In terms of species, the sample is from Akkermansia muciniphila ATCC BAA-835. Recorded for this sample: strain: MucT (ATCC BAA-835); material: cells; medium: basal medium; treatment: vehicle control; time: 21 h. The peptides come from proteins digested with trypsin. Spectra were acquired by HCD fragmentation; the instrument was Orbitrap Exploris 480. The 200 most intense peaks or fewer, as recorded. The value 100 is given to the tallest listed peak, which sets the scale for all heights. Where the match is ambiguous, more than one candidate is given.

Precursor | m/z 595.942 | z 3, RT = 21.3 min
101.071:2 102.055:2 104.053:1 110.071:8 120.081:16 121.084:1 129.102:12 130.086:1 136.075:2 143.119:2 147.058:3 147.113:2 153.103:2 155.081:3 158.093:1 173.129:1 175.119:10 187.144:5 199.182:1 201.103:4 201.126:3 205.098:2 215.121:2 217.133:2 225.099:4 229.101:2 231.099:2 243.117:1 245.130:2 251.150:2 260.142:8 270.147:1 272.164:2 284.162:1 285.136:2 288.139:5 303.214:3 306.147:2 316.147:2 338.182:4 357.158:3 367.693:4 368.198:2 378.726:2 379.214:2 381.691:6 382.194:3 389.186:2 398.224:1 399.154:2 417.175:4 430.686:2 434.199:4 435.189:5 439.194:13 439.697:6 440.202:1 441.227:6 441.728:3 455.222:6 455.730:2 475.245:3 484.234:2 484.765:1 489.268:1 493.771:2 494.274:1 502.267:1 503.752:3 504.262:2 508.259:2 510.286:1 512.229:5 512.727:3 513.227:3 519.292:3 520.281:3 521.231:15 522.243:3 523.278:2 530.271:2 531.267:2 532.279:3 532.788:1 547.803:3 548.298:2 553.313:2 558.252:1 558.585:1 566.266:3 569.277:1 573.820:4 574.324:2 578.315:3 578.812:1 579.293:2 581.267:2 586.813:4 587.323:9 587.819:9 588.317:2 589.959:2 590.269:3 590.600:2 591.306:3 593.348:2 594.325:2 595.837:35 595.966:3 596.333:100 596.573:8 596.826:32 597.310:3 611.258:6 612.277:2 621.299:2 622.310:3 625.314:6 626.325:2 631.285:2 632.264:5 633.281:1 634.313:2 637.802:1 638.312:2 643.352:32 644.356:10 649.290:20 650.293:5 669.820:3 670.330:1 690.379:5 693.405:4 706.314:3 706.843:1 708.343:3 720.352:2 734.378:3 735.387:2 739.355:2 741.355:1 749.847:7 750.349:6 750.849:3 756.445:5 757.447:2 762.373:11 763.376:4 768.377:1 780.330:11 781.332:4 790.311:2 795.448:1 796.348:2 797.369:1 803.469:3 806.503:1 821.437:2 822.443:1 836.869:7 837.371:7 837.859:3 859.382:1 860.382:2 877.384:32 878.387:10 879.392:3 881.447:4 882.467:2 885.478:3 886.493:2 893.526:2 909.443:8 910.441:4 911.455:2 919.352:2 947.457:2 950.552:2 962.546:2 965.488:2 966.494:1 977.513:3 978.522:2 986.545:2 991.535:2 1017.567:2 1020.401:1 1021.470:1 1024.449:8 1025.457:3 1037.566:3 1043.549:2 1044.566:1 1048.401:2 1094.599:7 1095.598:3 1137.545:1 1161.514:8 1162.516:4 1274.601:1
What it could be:
1. LC(+71.04)SHIHFPMQSGSDR (prob. 90%)
Modified residues: propionamide on C2; Elemental formula: C75H116N24O23S2; Calculated monoisotopic mass: 1784.8087 Da; Intensity explained: 40%; Backbone bonds with an ion: 11 of 14; Source protein: tRNA-2-methylthio-N(6)-dimethylallyladenosine synthase (miaB, B2UQE7); Protein positions: 272-286; Taxon: Akkermansia muciniphila; Precursor neutral mass: 1784.804 Da
Peaks accounted for: y8 (877.384), y6 (649.290), immonium F (120.081), y5 (521.231), y8^2 (439.194), y7 (780.330), b6 (762.373), y1 (175.119), y8+i (878.387), b7 (909.443), y9 (1024.449), a2 (260.142), immonium H (110.071), y10 (1161.514), y14^2 (836.869), y13^2 (749.847), y14^2+i (837.371), y13^2+i (750.349), b6^2 (381.691), b5 (625.314), b7^2 (455.222), y8^2+i (439.697), b4 (512.229), y6+i (650.293), y6-17 (632.264), b2 (288.139), b6+i (763.376), y4 (434.199), y4-17 (417.175), y10+i (1162.516), int SH (225.099), a7 (881.447), b7+i (910.441), int SHI (338.182), y7+i (781.332), y9+i (1025.457), y13^2+2i (750.849), parent-17^3 (590.269), b8^2 (503.752), y8+2i (879.392), a6 (734.378), b6^2+i (382.194), int HFPM (513.227), b3-18 (357.158), int SHIH (475.245), immonium Q (101.071), int FP-28 (217.133), a4 (484.234), int HI (251.150), y6-18^2 (316.147), y8-17^2 (430.686), int PM (229.101), y6-18 (631.285), int HF (285.136), parent-17^3+i (590.600), int FP (245.130), a6+i (735.387), b9^2 (569.277), y1-17 (158.093), y11^2 (637.802), y14^3+i (558.585), immonium M (104.053), y8^2+2i (440.202), b9 (1137.545), y11 (1274.601), y8-18 (859.382), y14^3 (558.252), immonium F+i (121.084)